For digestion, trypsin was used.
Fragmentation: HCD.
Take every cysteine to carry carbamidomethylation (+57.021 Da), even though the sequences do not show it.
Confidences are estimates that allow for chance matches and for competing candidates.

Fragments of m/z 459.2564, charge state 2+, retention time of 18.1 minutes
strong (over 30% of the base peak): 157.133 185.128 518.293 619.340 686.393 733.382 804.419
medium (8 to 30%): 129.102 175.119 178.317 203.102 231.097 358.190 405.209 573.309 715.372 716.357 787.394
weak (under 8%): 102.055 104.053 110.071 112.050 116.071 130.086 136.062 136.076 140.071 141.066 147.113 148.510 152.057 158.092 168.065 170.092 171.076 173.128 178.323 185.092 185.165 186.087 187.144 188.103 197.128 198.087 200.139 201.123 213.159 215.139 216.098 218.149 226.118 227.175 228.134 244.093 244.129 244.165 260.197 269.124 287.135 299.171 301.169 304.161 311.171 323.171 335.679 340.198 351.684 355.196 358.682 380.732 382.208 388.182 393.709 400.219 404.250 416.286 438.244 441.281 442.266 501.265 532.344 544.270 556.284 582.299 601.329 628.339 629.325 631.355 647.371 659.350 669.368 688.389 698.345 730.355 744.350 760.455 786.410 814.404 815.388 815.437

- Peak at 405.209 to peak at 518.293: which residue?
  With a residue mass of 113.084, leucine or isoleucine (L/I) matches the gap of 113.084.

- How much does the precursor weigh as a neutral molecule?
  Computed: 916.498 Da. Method: (m/z − 1.00728) × 2.

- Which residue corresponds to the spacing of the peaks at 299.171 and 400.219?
  The spacing of 101.048 matches threonine (T), whose residue mass is 101.048.

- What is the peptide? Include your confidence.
  LANTLTER (prob. 99%)

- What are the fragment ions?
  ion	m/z
y1	175.119
y2	304.161
y3	405.209
y4	518.293
y5	619.340
y6	733.382
y7	804.419
b2	185.128
b3	299.171
b4	400.219
y1-NH3	158.092
y2-NH3	287.135
y3-NH3	388.182
y4-NH3	501.265
y5-H2O	601.329
y5-H2O++	301.169
y6-H2O	715.372
y6-NH3	716.357
y6-H2O++	358.190
y6-NH3++	358.682
y7-H2O	786.410
y7-NH3	787.394
y7-H2O++	393.709
b4-H2O	382.208
a2	157.133
internal AN	186.087
internal TL-CO	187.144
internal NT-CO	188.103
internal TL-H2O	197.128
internal NT-H2O	198.087
internal TE-CO	203.102
internal TL	215.139
internal NT	216.098
internal TE	231.097
imm E	102.055

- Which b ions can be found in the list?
  b2, b3 and b4.

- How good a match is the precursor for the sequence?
  theoretical_mz=459.2562; error=+0.5 ppm.